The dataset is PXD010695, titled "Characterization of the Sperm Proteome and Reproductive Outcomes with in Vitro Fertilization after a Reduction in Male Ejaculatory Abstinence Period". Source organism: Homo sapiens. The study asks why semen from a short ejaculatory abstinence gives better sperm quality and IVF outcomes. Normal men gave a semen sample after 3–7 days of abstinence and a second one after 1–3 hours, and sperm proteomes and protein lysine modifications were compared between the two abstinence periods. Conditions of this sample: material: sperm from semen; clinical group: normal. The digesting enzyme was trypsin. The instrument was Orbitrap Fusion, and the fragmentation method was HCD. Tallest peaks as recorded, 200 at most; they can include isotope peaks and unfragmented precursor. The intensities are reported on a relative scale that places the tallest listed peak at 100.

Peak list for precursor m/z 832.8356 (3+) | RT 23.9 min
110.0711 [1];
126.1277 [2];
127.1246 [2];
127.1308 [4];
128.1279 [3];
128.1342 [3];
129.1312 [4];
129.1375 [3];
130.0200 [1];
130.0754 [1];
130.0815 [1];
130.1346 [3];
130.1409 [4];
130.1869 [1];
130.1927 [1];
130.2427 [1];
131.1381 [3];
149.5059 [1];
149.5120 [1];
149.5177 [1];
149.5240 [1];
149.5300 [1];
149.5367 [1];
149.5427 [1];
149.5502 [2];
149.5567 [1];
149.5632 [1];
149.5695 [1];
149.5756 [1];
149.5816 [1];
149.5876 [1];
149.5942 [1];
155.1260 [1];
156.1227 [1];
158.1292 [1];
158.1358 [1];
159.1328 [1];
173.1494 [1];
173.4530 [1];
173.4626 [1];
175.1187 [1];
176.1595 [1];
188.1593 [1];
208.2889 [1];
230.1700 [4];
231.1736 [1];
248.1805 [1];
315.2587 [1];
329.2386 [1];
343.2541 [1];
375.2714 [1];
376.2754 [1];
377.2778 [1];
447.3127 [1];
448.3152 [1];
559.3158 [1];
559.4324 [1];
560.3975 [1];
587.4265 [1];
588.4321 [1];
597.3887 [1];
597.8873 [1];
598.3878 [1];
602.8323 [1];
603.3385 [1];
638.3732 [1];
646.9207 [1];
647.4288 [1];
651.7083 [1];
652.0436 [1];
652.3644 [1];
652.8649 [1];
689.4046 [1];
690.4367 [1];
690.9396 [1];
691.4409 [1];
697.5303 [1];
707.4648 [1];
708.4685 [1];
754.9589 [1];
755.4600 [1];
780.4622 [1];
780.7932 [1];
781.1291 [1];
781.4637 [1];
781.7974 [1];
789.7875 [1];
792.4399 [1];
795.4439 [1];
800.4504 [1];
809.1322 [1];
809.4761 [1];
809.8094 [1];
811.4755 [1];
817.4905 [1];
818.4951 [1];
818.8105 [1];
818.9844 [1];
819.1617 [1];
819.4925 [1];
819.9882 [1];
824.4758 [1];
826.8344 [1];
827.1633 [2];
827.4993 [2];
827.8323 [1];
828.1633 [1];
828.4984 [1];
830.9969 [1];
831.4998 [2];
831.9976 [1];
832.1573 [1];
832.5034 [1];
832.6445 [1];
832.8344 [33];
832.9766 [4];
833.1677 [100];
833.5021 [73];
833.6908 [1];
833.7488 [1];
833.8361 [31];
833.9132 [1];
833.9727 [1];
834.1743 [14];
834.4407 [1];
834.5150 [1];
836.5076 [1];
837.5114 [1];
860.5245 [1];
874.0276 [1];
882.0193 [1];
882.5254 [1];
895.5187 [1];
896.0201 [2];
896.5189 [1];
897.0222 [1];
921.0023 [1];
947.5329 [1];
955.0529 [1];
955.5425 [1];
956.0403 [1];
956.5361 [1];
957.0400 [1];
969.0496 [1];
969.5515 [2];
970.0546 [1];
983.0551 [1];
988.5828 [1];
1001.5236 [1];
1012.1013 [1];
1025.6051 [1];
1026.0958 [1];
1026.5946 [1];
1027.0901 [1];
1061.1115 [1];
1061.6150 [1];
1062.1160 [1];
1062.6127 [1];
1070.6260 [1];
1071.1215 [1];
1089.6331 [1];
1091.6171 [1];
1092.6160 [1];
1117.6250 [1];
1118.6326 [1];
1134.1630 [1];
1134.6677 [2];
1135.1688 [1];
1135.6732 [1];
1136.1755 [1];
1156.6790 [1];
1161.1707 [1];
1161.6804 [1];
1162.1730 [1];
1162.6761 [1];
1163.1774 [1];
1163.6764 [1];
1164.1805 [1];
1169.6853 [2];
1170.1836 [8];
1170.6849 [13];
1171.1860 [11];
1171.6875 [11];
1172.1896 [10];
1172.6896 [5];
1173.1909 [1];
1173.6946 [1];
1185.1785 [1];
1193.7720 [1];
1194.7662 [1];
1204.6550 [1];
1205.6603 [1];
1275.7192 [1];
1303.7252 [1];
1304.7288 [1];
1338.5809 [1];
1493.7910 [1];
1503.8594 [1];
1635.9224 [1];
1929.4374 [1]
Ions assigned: 376.2754 = y1 | 447.3127 = y2 | 560.3975 = y3 | 707.4648 = y4 | 836.5076 = y5 | 1193.7720 = y6 | 597.3887 = y6++ | 646.9207 = y7++ | 690.4367 = y8++ | 754.9589 = y9++ | 818.9844 = y10++ | 955.5425 = y13++ | 587.4265 = b1 | 860.5245 = b4 | 988.5828 = b5 | 1117.6250 = b6 | 559.3158 = b6++ | 1204.6550 = b7 | 602.8323 = b7++ | 1303.7252 = b8 | 652.3644 = b8++ | 830.9969 = b9++ | 895.5187 = b10++ | 969.0496 = b11++ | 1061.1115 = b13++ | 818.4951 = y5-H2O | 559.4324 = a1 | 1089.6331 = a6 | 826.8344 = prec-H2O+++ | 827.1633 = prec-NH3+++ | 832.8344 = prec+++ | 230.1700 = cleaved tag | 126.1277 = reporter | 127.1246 = reporter | 127.1308 = reporter | 128.1279 = reporter | 128.1342 = reporter | 129.1312 = reporter | 129.1375 = reporter | 130.1346 = reporter | 130.1409 = reporter | 131.1381 = reporter | 231.1736 = cleaved tag iso1 | 377.2778 = y1 iso1 | 448.3152 = y2 iso1 | 588.4321 = b1 iso1 | 597.8873 = y6++ iso1 | 598.3878 = y6++ iso2 | 603.3385 = b7++ iso1 | 652.8649 = b8++ iso1 | 690.9396 = y8++ iso1 | 691.4409 = y8++ iso2 | 708.4685 = y4 iso1 | 755.4600 = y9++ iso1 | 827.4993 = prec-NH3+++ iso1 | 827.8323 = prec-NH3+++ iso2 | 828.1633 = prec-NH3+++ iso3 | 837.5114 = y5 iso1 | 896.0201 = b10++ iso1 | 896.5189 = b10++ iso2 | 897.0222 = b10++ iso3 | 956.0403 = y13++ iso1 | 956.5361 = y13++ iso2 | 957.0400 = y13++ iso3 | 1061.6150 = b13++ iso1 | 1062.1160 = b13++ iso2 | 1062.6127 = b13++ iso3 | 1118.6326 = b6 iso1 | 1205.6603 = b7 iso1 | 1304.7288 = b8 iso1
Suggested sequence: [TMT6plex]-K[TMT6plex]GSEQESVK[TMT6plex]EFLAK[TMT6plex] 99%
Intensity explained: 24% | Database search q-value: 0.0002 | Protein match: cAMP-dependent protein kinase catalytic subunit alpha (PRKACA, P17612) | Protein positions: 9-22 | Species: Homo sapiens | Order taken from the database: G2-E4